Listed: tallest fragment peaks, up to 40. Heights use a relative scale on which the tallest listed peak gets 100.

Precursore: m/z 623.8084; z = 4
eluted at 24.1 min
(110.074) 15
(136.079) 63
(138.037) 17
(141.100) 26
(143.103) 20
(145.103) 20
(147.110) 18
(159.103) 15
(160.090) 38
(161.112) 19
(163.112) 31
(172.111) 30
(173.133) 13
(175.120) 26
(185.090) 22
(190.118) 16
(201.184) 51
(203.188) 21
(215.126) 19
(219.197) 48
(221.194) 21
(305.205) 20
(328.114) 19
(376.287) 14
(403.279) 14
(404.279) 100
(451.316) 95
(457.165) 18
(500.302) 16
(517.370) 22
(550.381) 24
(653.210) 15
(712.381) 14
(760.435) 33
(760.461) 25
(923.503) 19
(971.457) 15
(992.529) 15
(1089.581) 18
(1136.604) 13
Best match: [+304.2054]-VLGEGYSPDDEEDMTVK[+304.2054], 0.90
Mods: an iTRAQ 8-plex tag on the N-terminus and an iTRAQ 8-plex tag on K17
Elemental formula: C93[13C]14H170N24[15N]2O39S
Error: -8.2 ppm
Share of listed intensity explained: 33%
Observed mass: 2491.204 Da
Interpreted peaks: 404.279 [b1], 451.316 [y1], 760.461 [b5], 550.381 [y2], 517.370 [b2], 328.114 [internal PDD], 923.503 [b6], 1089.581 [b8-H2O], 992.529 [b7-H2O], 376.287 [a1]

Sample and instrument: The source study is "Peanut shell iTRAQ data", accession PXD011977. The biological material was derived from Arachis hypogaea. Experimental condition: run type: fraction series; material: shell; extract: high-pH reversed-phase peptide fraction; itraq channels: mixed treatment conditions. The peptides result from digestion with trypsin. MS instrument: TripleTOF 5600.